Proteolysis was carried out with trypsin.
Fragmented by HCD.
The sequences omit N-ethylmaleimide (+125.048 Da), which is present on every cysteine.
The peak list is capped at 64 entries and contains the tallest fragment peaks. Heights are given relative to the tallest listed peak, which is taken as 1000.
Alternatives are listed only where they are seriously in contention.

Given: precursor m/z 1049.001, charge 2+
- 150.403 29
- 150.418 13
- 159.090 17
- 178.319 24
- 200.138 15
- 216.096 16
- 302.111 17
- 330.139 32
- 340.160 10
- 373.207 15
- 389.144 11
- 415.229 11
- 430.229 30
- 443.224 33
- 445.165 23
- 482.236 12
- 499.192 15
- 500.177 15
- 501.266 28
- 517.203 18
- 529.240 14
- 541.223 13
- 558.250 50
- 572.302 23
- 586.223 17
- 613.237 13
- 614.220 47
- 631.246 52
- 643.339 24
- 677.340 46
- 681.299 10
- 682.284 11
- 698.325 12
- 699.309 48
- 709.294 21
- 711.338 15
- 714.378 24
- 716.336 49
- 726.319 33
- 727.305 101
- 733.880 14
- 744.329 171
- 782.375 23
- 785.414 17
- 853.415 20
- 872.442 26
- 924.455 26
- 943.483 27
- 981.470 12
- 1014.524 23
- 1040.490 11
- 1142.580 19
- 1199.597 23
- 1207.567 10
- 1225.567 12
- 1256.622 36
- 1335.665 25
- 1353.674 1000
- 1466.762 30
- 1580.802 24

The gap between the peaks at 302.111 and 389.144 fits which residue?
That is a gap of 87.033, so it matches serine (S) (residue mass 87.032).

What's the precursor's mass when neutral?
With 1.00728 as the proton mass, (m/z − 1.00728) × 2 = 2095.987 Da.

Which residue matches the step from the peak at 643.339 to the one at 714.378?
A difference of 71.039 is observed; it matches alanine (A), residue mass 71.037.

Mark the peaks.
159.090,Imm-W
216.096,internal SQ
302.111,b(2)
330.139,internal SQN
340.160,internal PGGGA
373.207,y(3)
389.144,b(3)
430.229,y(4)
443.224,internal SQNI
445.165,internal DSQN
499.192,b(4)-H2O
500.177,b(4)-NH3
501.266,y(5)
517.203,b(4)
572.302,y(6)
613.237,b(5)-H2O
614.220,b(5)-NH3
631.246,b(5)
643.339,y(7)
677.340,y(17)^2
714.378,y(8)
716.336,a(6)
726.319,b(6)-H2O
727.305,b(6)-NH3
733.880,y(18)^2
744.329,b(6)
785.414,y(9)
872.442,y(10)
943.483,y(11)
1014.524,y(12)
1040.490,prec-NH3^2
1142.580,y(14)
1199.597,y(15)
1225.567,b(13)
1256.622,y(16)
1335.665,y(17)-H2O
1353.674,y(17)
1466.762,y(18)
1580.802,y(19)

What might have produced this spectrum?
WDSQNIPGGGAAASAAAAAGPEK [secure, 99%]

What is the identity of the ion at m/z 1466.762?
m/z 1466.762 is assigned as y(18), that is, the last 18 residues (IPGGGAAASAAAAAGPEK), charge 1+.

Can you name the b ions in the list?
b2, b3, b4, b5, b6 and b13.

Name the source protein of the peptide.
Tudor domain-containing protein (AAT19DRAFT_8674, A0A2T0AHX7, Rhodotorula toruloides), residues 143 to 165.